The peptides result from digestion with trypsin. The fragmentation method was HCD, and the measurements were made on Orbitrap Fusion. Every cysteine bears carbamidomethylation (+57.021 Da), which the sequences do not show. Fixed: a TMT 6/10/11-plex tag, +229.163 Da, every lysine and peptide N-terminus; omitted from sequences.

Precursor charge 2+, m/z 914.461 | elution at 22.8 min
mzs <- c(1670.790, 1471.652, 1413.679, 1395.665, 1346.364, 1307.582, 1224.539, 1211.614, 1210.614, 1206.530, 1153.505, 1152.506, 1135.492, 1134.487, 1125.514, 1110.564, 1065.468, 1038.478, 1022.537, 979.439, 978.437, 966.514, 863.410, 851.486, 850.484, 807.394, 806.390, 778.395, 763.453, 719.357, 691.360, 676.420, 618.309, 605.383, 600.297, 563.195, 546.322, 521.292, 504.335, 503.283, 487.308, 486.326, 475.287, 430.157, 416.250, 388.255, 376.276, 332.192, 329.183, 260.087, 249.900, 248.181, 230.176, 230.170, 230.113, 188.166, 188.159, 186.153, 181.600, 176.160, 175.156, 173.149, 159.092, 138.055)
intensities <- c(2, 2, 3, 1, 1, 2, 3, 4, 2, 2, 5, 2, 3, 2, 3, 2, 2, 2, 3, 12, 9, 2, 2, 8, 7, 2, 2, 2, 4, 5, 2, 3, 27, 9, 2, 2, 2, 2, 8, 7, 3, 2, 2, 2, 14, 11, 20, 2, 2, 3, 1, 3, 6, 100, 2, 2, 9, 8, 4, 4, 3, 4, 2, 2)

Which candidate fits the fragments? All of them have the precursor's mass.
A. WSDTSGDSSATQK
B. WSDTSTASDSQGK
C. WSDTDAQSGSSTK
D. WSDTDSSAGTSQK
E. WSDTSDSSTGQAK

A, WSDTSGDSSATQK. Matched b and y ion counts: 17 for A, 8 for B, 6 for C, 7 for D and 8 for E.

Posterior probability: 99%
Ion assignments: 159.092 = immonium W, 230.170 = intact tag, 260.087 = internal SGD, 376.276 = y1, 388.255 = a1, 416.250 = b1, 475.287 = a2, 486.326 = y2-H2O, 487.308 = y2-NH3, 503.283 = b2, 504.335 = y2, 600.297 = b3-H2O, 605.383 = y3, 618.309 = b3, 676.420 = y4, 691.360 = a4, 719.357 = b4, 763.453 = y5, 778.395 = a5, 806.390 = b5, 850.484 = y6, 863.410 = b6, 978.437 = b7, 1022.537 = y8, 1065.468 = b8, 1134.487 = b9-H2O, 1152.506 = b9, 1210.614 = y10